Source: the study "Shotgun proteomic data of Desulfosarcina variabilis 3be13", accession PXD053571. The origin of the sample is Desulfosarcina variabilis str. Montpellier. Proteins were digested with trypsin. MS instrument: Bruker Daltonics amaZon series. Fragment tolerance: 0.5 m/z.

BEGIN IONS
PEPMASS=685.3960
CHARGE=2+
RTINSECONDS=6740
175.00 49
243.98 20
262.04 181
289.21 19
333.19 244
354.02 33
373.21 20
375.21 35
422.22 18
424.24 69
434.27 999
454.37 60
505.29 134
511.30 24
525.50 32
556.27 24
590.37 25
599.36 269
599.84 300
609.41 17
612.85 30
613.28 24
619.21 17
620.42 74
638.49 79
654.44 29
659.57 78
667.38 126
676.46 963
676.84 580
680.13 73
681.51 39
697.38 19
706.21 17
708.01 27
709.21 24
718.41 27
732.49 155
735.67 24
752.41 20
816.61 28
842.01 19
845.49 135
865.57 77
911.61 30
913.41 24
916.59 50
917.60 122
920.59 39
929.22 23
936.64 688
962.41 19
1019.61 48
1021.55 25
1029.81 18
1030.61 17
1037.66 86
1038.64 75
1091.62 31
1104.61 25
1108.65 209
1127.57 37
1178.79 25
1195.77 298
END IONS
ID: ATPALALNIATASR
Reliability: firm
Modifications: none; Calculated mass: 1368.7725 Da; Error: +3.6 ppm; Matched intensity: 68%; Bond coverage: 10 of 13; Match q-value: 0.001; Measured neutral mass: 1368.777 Da
Fragment matches:
- 262.04: y2
- 333.19: y3
- 434.27: y4
- 454.37: b5
- 505.29: y5
- 525.50: b6
- 599.84: y12(2+)
- 620.42: b7-H2O
- 638.49: b7
- 676.46: precursor-H2O(2+)
- 732.49: y7
- 752.41: b8
- 845.49: y8
- 865.57: b9
- 916.59: y9
- 936.64: b10
- 1019.61: b11-H2O
- 1037.66: b11
- 1091.62: b12-NH3
- 1108.65: b12
- 1178.79: b13-NH3
- 1195.77: b13